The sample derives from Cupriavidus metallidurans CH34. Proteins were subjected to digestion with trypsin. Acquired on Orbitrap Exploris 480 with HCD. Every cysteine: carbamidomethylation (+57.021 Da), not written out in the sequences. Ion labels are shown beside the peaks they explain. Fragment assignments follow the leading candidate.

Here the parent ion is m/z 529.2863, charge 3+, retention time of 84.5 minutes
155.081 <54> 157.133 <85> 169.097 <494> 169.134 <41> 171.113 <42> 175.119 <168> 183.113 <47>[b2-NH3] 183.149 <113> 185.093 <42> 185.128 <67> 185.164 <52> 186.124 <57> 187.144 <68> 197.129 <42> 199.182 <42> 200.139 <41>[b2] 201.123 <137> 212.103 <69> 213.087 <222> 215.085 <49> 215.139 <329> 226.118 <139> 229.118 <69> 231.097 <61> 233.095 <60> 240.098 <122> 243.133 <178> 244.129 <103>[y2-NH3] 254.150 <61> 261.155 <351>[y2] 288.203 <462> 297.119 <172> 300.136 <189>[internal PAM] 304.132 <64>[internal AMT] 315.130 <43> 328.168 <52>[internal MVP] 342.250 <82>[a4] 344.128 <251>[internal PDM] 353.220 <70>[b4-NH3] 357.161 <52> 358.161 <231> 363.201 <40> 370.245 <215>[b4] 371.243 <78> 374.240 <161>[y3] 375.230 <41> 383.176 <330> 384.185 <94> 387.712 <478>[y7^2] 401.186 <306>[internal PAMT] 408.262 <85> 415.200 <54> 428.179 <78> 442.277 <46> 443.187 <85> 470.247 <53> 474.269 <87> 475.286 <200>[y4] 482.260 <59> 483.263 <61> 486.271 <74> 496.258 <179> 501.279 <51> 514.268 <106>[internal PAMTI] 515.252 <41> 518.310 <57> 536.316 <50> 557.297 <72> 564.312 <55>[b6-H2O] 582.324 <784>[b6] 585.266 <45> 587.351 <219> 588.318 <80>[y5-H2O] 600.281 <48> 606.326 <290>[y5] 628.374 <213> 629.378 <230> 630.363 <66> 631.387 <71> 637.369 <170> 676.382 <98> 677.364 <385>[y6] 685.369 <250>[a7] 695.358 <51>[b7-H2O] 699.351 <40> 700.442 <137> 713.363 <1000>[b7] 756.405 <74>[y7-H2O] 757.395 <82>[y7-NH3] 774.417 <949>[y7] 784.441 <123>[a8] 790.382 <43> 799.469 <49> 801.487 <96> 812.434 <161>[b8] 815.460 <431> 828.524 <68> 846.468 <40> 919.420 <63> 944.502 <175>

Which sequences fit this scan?
  KAGLPDMVPAMTINK (prob. 99%)
Likely also present: IEDIIADIR (2+), giving y1 at 175.119; b2 at 243.133; y2 at 288.203; b3 at 358.161; y4 at 474.269; y5 at 587.351; y7 at 815.460; y8 at 944.502